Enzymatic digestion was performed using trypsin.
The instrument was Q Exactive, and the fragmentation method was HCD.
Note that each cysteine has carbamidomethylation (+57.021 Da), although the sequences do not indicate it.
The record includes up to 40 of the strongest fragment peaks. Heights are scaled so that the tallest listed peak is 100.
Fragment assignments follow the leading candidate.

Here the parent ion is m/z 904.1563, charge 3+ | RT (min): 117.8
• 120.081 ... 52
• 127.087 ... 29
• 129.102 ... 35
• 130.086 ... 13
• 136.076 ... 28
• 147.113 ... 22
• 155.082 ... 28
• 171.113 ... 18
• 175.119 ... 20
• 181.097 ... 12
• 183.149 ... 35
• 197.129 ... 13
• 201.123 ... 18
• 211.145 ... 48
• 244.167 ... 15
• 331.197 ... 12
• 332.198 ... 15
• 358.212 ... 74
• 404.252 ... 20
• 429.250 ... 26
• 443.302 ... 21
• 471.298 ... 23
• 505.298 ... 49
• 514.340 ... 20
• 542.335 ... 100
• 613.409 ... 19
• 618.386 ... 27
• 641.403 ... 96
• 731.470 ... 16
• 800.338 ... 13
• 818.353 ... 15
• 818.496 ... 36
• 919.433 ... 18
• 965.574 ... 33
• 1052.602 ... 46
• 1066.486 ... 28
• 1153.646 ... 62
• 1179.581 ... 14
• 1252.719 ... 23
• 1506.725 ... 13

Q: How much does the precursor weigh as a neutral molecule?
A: Mass (neutral) 2709.447 Da, computed as (m/z − 1.00728) × 3.

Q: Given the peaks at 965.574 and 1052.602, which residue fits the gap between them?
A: A residue mass of 87.032, that of serine (S), matches the observed gap of 87.028.

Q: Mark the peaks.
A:
b5 542.335
b6 641.403
b3 358.212
y11 1153.646
imm(F) 120.081
y5 505.298
b2 211.145
y10 1052.602
y8 818.496
a2 183.149
y1-H2O 129.102
y9 965.574
y6 618.386
b4 471.298
y12 1252.719
y1 147.113
a4 443.302
a5 514.340
y4 404.252
a6 613.409
int(AV) 171.113
int(VT) 201.123
y7 731.470
int(FIA) 332.198
y1-NH3 130.086
int(VP) 197.129

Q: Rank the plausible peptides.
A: PLFIAVPTTSGTGSEVTSFSIITTGVK
ID confidence: 99%